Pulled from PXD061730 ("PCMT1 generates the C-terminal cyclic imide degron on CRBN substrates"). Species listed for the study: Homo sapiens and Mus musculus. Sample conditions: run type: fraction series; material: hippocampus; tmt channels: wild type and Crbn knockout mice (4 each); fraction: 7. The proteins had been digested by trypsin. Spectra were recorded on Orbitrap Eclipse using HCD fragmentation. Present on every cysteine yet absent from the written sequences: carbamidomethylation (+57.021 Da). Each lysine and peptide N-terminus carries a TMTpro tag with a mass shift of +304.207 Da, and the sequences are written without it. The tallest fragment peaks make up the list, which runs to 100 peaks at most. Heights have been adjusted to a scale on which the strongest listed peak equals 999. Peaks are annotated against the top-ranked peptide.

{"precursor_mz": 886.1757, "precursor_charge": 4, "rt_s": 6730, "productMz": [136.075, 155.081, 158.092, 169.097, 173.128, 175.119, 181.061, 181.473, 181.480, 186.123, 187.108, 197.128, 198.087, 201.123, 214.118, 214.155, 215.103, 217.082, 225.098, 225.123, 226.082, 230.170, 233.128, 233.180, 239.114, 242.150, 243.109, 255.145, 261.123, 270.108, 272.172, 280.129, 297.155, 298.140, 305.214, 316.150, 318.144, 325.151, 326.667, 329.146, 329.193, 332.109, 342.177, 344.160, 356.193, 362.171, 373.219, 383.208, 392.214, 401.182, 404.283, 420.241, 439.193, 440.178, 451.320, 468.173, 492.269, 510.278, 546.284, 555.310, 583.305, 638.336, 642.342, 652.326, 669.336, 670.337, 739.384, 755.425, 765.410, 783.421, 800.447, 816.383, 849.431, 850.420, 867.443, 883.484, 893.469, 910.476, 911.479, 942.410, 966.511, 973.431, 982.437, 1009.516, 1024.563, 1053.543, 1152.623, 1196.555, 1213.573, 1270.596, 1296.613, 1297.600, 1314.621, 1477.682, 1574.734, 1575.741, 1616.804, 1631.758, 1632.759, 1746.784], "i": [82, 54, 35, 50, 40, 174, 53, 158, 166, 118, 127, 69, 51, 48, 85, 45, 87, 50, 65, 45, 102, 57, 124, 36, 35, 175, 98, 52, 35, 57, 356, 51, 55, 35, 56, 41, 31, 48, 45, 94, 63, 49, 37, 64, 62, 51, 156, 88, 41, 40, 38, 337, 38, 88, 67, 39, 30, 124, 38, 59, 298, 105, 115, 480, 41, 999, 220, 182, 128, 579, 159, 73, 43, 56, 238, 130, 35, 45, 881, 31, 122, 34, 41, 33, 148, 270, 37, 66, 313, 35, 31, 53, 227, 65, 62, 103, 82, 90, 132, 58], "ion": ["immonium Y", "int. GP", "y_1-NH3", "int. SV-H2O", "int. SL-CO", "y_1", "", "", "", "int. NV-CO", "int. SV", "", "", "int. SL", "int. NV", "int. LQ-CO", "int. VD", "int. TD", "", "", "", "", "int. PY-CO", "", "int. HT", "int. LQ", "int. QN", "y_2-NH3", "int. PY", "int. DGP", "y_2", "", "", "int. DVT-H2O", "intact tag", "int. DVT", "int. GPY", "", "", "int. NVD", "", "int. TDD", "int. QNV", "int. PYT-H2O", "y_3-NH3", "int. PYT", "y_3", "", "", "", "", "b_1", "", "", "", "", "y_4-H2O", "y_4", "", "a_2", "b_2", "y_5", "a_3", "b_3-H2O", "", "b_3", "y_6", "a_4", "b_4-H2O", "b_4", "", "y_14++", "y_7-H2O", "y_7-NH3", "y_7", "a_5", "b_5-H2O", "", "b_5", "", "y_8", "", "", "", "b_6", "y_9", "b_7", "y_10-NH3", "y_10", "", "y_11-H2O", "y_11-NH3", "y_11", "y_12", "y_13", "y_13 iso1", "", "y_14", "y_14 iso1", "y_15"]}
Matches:
- DYSLQIQNVDVTDDGPYTCSVQTQHTPR - 99%
Mods: only the fixed ones
Theoretical neutral mass: 3540.6752 Da
Precursor mass error: -0.4 ppm
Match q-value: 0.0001
Neutral mass: 3540.674 Da